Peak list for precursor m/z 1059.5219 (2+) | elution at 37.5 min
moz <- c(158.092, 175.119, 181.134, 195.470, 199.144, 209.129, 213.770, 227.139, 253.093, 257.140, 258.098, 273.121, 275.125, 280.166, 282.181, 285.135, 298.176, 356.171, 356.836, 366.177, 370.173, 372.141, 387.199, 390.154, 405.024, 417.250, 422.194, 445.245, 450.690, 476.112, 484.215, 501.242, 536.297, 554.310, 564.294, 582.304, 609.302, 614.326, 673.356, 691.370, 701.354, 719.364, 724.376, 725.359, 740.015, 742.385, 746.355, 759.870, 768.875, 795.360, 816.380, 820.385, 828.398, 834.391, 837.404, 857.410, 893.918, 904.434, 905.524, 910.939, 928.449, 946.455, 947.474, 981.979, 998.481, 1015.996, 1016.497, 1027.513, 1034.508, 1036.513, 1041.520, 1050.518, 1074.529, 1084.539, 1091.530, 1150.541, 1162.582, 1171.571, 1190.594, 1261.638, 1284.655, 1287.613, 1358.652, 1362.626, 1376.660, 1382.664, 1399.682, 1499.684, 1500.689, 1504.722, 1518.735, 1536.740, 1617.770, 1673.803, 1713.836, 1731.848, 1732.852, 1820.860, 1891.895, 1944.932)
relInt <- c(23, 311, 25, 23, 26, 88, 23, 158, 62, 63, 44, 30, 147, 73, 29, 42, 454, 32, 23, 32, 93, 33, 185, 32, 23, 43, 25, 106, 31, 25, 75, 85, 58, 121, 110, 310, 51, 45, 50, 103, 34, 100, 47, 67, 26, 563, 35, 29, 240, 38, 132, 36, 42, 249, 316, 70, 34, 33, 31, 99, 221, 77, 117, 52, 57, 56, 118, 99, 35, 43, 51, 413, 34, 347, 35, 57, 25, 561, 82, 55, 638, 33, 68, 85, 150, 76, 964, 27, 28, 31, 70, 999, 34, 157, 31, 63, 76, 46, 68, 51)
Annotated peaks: 175.119 -> y1 | 387.199 -> y3 | 501.242 -> y4 | 614.326 -> y5 | 742.385 -> y6 | 857.410 -> y7 | 928.449 -> y8 | 1027.513 -> y9 | 1084.539 -> y10 | 1171.571 -> y11 | 1284.655 -> y12 | 1399.682 -> y13 | 1536.740 -> y14 | 768.875 -> y14^2 | 1673.803 -> y15 | 837.404 -> y15^2 | 1820.860 -> y16 | 910.939 -> y16^2 | 1891.895 -> y17 | 946.455 -> y17^2 | 981.979 -> y18^2 | 227.139 -> b2 | 298.176 -> b3 | 445.245 -> b4 | 582.304 -> b5 | 719.364 -> b6 | 834.391 -> b7 | 947.474 -> b8 | 1034.508 -> b9 | 1091.530 -> b10 | 1190.594 -> b11 | 1261.638 -> b12 | 1376.660 -> b13 | 1504.722 -> b14 | 1731.848 -> b16 | 158.092 -> y1-NH3 | 273.121 -> y2-NH3 | 370.173 -> y3-NH3 | 484.215 -> y4-NH3 | 724.376 -> y6-H2O | 725.359 -> y6-NH3 | 1382.664 -> y13-NH3 | 1518.735 -> y14-H2O | 759.870 -> y14-H2O^2 | 828.398 -> y15-H2O^2 | 1944.932 -> y18-H2O | 209.129 -> b2-H2O | 280.166 -> b3-H2O | 564.294 -> b5-H2O | 701.354 -> b6-H2O | 816.380 -> b7-H2O | 1016.497 -> b9-H2O | 1358.652 -> b13-H2O | 1713.836 -> b16-H2O | 199.144 -> a2 | 417.250 -> a4 | 554.310 -> a5 | 691.370 -> a6 | 1050.518 -> precursor-H2O^2 | 253.093 -> int. HD | 257.140 -> int. FH-CO | 275.125 -> int. HH | 285.135 -> int. FH | 356.171 -> int. AFH | 366.177 -> int. HDL | 390.154 -> int. HHD | 422.194 -> int. FHH | 1732.852 -> b16+i
Match: (+42.01)-IAAFHHDLSGVADQLNPDR
P(correct): 90%
Monoisotopic mass: 2117.0290 Da
Error: +0.1 ppm
Matched intensity: 90%
Bonds covered: 17 of 18
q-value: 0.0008
Organism: Flavobacterium johnsoniae
Order taken from the database: P17-D18

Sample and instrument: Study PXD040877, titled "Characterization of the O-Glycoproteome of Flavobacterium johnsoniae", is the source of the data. The sample under study is from Flavobacterium johnsoniae UW101. Conditions of this sample: strain: UW101; extract: SDS-PAGE gel bands, trypsin digest. Digestion of the proteins employed trypsin. Tandem mass spectra were obtained on Orbitrap Fusion Lumos.